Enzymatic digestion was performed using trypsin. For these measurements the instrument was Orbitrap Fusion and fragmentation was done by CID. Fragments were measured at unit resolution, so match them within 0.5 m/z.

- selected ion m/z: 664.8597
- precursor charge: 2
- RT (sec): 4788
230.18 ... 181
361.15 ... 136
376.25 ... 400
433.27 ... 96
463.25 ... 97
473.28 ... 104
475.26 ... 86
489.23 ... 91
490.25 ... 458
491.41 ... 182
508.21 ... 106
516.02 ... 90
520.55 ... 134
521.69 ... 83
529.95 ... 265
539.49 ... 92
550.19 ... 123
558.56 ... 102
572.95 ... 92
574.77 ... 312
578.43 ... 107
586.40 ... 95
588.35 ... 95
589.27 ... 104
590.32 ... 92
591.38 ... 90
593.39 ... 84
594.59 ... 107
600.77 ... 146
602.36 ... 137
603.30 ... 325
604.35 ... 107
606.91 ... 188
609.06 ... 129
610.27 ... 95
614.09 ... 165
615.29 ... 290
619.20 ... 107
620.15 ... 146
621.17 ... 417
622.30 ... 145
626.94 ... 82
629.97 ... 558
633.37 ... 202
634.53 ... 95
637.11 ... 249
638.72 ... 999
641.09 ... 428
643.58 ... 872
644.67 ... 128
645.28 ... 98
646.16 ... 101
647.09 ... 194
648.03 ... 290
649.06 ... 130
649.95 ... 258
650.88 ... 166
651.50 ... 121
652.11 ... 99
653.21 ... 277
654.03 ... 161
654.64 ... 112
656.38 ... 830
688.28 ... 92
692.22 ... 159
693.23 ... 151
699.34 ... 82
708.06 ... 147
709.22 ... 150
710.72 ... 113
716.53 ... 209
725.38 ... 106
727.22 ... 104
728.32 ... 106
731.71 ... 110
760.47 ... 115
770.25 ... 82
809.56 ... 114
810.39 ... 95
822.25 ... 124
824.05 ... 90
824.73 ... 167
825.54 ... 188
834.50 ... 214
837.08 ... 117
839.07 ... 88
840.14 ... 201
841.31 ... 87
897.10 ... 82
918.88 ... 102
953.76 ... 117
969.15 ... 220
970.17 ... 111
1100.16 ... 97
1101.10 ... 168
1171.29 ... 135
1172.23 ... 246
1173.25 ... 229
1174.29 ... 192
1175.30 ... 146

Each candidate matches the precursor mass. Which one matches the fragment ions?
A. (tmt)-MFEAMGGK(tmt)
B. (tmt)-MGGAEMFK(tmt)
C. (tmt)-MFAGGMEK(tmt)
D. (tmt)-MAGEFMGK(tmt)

Final answer: A, (tmt)-MFEAMGGK(tmt). In terms of matched b and y ions, the counts are 11 for A, 5 for B, 6 for C and 7 for D.

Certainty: 0.99
Interpreted peaks:
  376.25 y1
  433.27 y2
  490.25 y3
  621.17 y4
  692.22 y5
  361.15 b1
  508.21 b2
  637.11 b3
  619.20 b3-H2O
  491.41 y3 isotope
  622.30 y4 isotope